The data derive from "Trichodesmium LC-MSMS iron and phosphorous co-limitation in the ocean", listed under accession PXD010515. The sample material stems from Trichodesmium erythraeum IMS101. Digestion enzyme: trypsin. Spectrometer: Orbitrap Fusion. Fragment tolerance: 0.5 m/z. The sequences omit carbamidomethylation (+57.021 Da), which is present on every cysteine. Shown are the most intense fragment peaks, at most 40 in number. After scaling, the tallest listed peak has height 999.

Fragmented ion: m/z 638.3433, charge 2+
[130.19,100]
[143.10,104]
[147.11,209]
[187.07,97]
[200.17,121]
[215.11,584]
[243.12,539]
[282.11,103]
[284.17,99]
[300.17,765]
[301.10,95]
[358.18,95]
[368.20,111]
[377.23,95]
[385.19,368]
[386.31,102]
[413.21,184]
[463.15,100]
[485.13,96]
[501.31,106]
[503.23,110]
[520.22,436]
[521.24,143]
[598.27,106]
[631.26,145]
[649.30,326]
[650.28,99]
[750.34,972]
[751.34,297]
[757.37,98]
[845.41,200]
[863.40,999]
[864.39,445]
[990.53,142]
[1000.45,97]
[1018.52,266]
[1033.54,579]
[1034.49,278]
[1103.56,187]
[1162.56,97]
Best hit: LEGILTEGSQTK (99%)
PTMs: none
Formula: C54H94N14O21
Precursor error: +0.2 ppm
Explained intensity: 80%
Species: Trichodesmium erythraeum
Neutral mass: 1274.672 Da
Stretches of unproven order: S9-T11
Assignments: 147.11 [y1] | 215.11 [a2] | 243.12 [b2] | 282.11 [b3-H2O] | 300.17 [b3] | 358.18 [y3-H2O] | 385.19 [a4] | 413.21 [b4] | 463.15 [y4] | 503.23 [y5-NH3] | 520.22 [y5] | 521.24 [y5 iso1] | 631.26 [y6-H2O] | 649.30 [y6] | 650.28 [y6 iso1] | 750.34 [y7] | 751.34 [y7 iso1] | 845.41 [y8-H2O] | 863.40 [y8] | 864.39 [y8 iso1] | 1033.54 [y10] | 1034.49 [y10 iso1] | 1162.56 [y11]